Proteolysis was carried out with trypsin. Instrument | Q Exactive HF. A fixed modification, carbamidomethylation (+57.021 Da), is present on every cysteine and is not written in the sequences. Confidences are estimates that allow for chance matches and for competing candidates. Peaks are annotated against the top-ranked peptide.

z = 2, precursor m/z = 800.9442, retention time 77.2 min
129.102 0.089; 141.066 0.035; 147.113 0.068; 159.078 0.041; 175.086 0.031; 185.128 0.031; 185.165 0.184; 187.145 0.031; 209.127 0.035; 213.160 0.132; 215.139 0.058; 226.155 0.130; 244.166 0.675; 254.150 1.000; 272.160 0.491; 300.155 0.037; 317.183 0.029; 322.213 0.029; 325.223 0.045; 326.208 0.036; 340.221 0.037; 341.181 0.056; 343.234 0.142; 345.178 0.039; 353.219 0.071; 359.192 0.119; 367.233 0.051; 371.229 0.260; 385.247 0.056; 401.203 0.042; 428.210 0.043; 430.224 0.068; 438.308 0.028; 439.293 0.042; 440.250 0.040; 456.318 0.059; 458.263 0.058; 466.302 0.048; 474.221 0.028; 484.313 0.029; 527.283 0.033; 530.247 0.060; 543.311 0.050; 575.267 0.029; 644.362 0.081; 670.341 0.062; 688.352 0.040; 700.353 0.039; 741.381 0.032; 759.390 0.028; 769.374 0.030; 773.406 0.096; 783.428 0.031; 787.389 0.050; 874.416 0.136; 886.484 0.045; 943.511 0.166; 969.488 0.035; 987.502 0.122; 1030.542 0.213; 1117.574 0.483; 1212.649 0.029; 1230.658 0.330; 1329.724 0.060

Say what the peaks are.
b(3)-H2O (254.150) | y(2) (244.166) | b(3) (272.160) | y(11) (1117.574) | y(12) (1230.658) | b(4) (371.229) | y(10) (1030.542) | internal LV-CO (185.165) | y(9) (943.511) | a(4) (343.234) | internal LV (213.160) | y(2)-H2O (226.155) | y(3) (359.192) | y(7) (773.406) | y(1)-H2O (129.102) | y(6) (644.362) | b(4)-H2O (353.219) | y(1) (147.113) | y(13) (1329.724) | a(5) (456.318) | internal TL (215.139) | y(3)-H2O (341.181) | y(5) (543.311) | b(5)-H2O (466.302) | y(8) (886.484) | internal GIET (401.203) | b(2) (159.078) | internal LSSG (345.178) | internal GIE (300.155) | b(2)-H2O (141.066) | internal LA (185.128) | internal TL-CO (187.145) | b(5) (484.313) | y(12)-H2O (1212.649)

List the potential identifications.
GTLVLSSGIETLADPK (0.99)

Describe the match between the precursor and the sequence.
Theoretical m/z = 800.9433, thus error = +1.2 ppm.